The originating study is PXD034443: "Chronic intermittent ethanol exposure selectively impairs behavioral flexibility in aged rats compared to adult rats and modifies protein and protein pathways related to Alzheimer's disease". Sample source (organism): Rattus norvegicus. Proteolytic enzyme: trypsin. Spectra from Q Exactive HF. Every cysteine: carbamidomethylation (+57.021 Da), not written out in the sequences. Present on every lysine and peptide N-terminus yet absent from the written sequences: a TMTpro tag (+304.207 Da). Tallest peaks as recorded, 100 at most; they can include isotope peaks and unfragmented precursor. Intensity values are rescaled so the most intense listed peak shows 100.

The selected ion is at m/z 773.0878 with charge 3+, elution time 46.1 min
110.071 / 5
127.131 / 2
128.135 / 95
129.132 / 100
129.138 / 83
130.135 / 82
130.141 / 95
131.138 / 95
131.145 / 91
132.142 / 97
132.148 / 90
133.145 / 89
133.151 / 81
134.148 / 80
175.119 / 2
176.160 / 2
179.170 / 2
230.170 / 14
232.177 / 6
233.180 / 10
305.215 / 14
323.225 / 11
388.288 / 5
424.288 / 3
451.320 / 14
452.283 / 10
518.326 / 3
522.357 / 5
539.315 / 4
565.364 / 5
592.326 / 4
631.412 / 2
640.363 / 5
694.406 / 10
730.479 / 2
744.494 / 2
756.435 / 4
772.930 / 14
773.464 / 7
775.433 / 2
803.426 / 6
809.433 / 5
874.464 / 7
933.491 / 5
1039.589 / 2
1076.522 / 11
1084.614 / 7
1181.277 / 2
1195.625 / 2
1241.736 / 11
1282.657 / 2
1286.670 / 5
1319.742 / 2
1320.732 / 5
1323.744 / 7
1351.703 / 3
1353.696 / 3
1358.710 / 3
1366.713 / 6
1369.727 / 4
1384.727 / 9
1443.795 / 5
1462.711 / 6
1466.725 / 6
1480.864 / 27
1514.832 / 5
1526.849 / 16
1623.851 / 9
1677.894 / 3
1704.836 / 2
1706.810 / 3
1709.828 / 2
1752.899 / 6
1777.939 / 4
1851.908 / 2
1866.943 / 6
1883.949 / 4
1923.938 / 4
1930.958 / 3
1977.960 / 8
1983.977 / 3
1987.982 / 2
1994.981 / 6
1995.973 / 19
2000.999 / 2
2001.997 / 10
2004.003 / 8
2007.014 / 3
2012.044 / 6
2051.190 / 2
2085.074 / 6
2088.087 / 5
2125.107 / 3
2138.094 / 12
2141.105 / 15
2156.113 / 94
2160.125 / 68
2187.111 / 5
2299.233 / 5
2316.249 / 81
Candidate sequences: {"FSTYASDKDENK": "very strong"}
Monoisotopic mass: 2316.2419 Da
Precursor mass error: -0.2 ppm
Backbone bonds with an ion: 10 of 11
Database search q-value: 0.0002
Observed mass: 2316.242 Da
Matched peaks: 451.320 -> y1, 565.364 -> y2, 694.406 -> y3, 809.433 -> y4, 1241.736 -> y5, 1443.795 -> y7, 1514.832 -> y8, 1677.894 -> y9, 933.491 -> y11^2, 452.283 -> b1, 539.315 -> b2, 640.363 -> b3, 803.426 -> b4, 874.464 -> b5, 1076.522 -> b7, 1623.851 -> b9, 1752.899 -> b10, 1866.943 -> b11, 424.288 -> a1, 775.433 -> a4, 305.215 -> intact tag, 127.131 -> tag reporter, 128.135 -> tag reporter, 129.132 -> tag reporter, 129.138 -> tag reporter, 130.135 -> tag reporter, 130.141 -> tag reporter, 131.138 -> tag reporter, 131.145 -> tag reporter, 132.142 -> tag reporter, 132.148 -> tag reporter, 133.145 -> tag reporter, 133.151 -> tag reporter, 134.148 -> tag reporter